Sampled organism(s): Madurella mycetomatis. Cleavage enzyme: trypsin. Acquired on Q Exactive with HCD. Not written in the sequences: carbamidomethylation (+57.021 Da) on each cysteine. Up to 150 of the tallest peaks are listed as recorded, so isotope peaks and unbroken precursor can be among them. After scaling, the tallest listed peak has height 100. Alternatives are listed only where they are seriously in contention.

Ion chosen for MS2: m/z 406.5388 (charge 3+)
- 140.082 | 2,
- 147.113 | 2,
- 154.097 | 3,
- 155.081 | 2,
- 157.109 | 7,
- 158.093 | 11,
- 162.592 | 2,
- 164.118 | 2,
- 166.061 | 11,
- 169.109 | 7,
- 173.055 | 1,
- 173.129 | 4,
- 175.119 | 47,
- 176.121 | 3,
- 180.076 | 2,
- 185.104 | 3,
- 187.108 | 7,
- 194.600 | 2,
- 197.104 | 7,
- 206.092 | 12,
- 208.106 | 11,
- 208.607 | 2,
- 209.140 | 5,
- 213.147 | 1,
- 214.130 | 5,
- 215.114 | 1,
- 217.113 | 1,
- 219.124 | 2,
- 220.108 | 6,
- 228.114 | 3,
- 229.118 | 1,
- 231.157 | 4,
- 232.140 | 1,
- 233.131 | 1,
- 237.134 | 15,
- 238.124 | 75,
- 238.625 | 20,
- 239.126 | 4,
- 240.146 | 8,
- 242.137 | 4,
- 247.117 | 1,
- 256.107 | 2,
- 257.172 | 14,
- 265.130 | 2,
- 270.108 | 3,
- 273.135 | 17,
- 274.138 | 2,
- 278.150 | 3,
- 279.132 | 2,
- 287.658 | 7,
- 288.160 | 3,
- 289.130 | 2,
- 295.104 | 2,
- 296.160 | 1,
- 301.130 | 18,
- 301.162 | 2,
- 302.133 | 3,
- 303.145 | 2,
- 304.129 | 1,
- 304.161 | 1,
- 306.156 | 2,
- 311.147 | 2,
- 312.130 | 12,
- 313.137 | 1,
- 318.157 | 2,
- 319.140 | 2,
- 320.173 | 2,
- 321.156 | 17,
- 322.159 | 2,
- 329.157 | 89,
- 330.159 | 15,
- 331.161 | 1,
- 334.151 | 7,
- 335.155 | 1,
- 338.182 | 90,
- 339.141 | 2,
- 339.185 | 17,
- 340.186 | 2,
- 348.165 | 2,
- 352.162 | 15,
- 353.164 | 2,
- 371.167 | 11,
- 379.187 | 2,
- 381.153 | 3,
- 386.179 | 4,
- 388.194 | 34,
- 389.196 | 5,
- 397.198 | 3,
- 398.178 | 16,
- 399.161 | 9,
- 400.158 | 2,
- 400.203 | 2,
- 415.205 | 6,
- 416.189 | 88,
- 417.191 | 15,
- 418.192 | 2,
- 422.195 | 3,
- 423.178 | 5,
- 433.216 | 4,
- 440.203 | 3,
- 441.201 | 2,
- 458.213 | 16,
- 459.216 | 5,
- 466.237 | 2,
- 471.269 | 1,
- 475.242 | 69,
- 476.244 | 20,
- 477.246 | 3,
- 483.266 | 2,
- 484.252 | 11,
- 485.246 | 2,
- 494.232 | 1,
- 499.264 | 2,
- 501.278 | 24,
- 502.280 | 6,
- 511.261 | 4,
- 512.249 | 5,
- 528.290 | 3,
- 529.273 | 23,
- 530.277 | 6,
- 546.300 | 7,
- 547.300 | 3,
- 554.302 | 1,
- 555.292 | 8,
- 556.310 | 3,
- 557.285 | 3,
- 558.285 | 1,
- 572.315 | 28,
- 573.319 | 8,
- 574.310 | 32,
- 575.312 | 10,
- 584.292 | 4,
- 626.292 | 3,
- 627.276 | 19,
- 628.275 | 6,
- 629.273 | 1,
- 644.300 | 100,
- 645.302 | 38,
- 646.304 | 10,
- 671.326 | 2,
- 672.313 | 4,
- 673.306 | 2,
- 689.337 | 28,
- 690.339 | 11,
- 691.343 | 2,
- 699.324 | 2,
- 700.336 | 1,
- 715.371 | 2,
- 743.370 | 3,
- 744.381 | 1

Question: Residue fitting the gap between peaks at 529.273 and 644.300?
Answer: The spacing of 115.027 matches aspartate (D), whose residue mass is 115.027.

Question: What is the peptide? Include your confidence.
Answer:
1. RGDSIDVHYR (prob. 99%)

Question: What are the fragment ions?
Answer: 175.12 = y1+, 338.18 = y2+, 475.24 = y3+, 238.12 = y3++, 574.31 = y4+, 287.66 = y4++, 689.34 = y5+, 214.13 = b2+, 329.16 = b3+, 416.19 = b4+, 529.27 = b5+, 644.30 = b6+, 743.37 = b7+, 157.11 = y1-H2O+, 158.09 = y1-NH3+, 320.17 = y2-H2O+, 321.16 = y2-NH3+, 458.21 = y3-NH3+, 557.29 = y4-NH3+, 671.33 = y5-H2O+, 672.31 = y5-NH3+, 494.23 = y8-NH3++, 197.10 = b2-NH3+, 311.15 = b3-H2O+, 312.13 = b3-NH3+, 398.18 = b4-H2O+, 399.16 = b4-NH3+, 511.26 = b5-H2O+, 512.25 = b5-NH3+, 626.29 = b6-H2O+, 627.28 = b6-NH3+, 301.16 = a3+, 388.19 = a4+, 501.28 = a5+, 715.37 = a7+, 173.06 = GD internal, 209.14 = VH-CO internal, 229.12 = ID internal, 237.13 = VH internal, 273.14 = HY-CO internal, 301.13 = HY internal, 352.16 = DVH internal, 176.12 = y1+ isotope, 238.63 = y3++ isotope, 239.13 = y3++ 2nd isotope, 274.14 = HY-CO internal isotope, 288.16 = y4++ isotope, 302.13 = HY internal isotope, 322.16 = y2-NH3+ isotope, 330.16 = b3+ isotope, 331.16 = b3+ 2nd isotope, 339.19 = y2+ isotope, 340.19 = y2+ 2nd isotope, 353.16 = DVH internal isotope, 389.20 = a4+ isotope, 417.19 = b4+ isotope, 418.19 = b4+ 2nd isotope, 459.22 = y3-NH3+ isotope, 476.24 = y3+ isotope, 477.25 = y3+ 2nd isotope, 502.28 = a5+ isotope, 530.28 = b5+ isotope, 558.29 = y4-NH3+ isotope, 575.31 = y4+ isotope, 628.28 = b6-NH3+ isotope, 629.27 = b6-NH3+ 2nd isotope, 645.30 = b6+ isotope, 646.30 = b6+ 2nd isotope, 690.34 = y5+ isotope, 691.34 = y5+ 2nd isotope

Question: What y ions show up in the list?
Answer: y1, y2, y3, y4 and y5.

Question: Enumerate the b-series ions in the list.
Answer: b2, b3, b4, b5, b6 and b7.